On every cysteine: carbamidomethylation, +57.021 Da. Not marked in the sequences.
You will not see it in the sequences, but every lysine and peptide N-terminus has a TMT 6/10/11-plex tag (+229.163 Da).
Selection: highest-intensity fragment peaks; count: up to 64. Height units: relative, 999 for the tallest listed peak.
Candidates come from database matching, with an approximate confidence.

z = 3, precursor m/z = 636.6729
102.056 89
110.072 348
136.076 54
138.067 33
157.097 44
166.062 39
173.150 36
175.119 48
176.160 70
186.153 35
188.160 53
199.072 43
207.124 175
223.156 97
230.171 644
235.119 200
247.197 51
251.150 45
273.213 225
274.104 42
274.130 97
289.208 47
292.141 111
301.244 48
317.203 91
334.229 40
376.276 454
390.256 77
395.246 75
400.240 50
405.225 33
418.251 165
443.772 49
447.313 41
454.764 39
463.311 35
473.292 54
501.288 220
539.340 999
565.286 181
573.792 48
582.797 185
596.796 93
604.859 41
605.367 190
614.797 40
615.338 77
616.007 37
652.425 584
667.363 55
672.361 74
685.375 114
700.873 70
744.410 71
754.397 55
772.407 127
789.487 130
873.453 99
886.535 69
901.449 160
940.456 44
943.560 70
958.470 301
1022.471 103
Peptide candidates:
  STM[+15.9949]PSSEGPHIYK	secure
Cleavages seen: 9 of 12
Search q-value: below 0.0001
Order not shown by the fragments: P4-E7
Annotated peaks:
mz,ion
102.056,imm E
110.072,imm H
136.076,imm Y
207.124,internal PH-CO
223.156,internal HI-CO
230.171,intact tag
235.119,internal PH
251.150,internal HI
274.104,internal SEG
289.208,a1
292.141,internal GPH
317.203,b1
376.276,y1
390.256,a2
395.246,y4 2+
400.240,b2-H2O
405.225,internal GPHI
418.251,b2
443.772,y5 2+
501.288,b3-CH4SO
539.340,y2
565.286,b3
615.338,parent-CH4SO 3+
652.425,y3
672.361,y10 2+
685.375,b5-CH4SO
772.407,b6-CH4SO
789.487,y4
886.535,y5
901.449,b7-CH4SO
943.560,y6
958.470,b8-CH4SO
1022.471,b8

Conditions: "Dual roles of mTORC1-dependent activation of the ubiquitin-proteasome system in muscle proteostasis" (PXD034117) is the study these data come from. Sampled organism(s): Mus musculus. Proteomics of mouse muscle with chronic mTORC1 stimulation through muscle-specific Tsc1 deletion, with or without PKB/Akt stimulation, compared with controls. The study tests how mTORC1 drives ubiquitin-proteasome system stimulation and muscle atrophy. Conditions of this sample: material: skeletal muscle. The proteins underwent trypsin digestion. Measurements were performed with Q Exactive HF as the instrument.